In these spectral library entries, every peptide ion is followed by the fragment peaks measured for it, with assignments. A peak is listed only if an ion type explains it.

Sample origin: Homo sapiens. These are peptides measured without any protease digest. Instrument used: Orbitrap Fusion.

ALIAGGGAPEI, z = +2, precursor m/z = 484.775
84.044	3	imm. E-H2O
86.096	100	imm. L/I
132.102	44	y1
157.134	30	a2
172.072	2	internal GGG
185.129	33	b2
199.108	16	internal PE-CO
199.181	3	internal LI-CO
227.103	31	internal PE
227.176	3	internal LI
243.109	8	internal AGGG
243.134	12	y2-H2O
261.145	5	y2
298.140	3	internal APE
298.213	25	b3
340.187	10	y3-H2O
358.198	80	y3
369.250	15	b4
426.272	4	b5
429.235	4	y4
540.315	10	b7
543.278	5	y6
582.289	3	y7-H2O
583.358	7	a8
593.343	5	b8-H2O
600.300	21	y7
611.352	52	b8
653.326	11	y8-H2O
671.336	32	y8
708.405	8	b9
766.410	3	y9-H2O
784.420	19	y9
837.446	76	b10
Conf.: 99%

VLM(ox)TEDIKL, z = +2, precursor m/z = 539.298
84.081	3	imm. K-NH3
86.096	9	imm. L/I
185.165	8	a2
213.160	4	b2
242.187	1	y2-H2O
260.197	5	y2
346.125	2	internal TED
373.281	3	y3
488.308	1	y4
493.160	3	internal M(ox)TED
617.351	1	y5
705.312	3	b6
718.397	6	y6
801.432	4	y7-CH4SO
818.397	3	b7
847.422	3	y7-H2O
865.432	19	y7
914.518	1	y8-CH4SO
946.492	2	b8
978.517	6	y8
1077.586	100	precursor
Conf.: 99%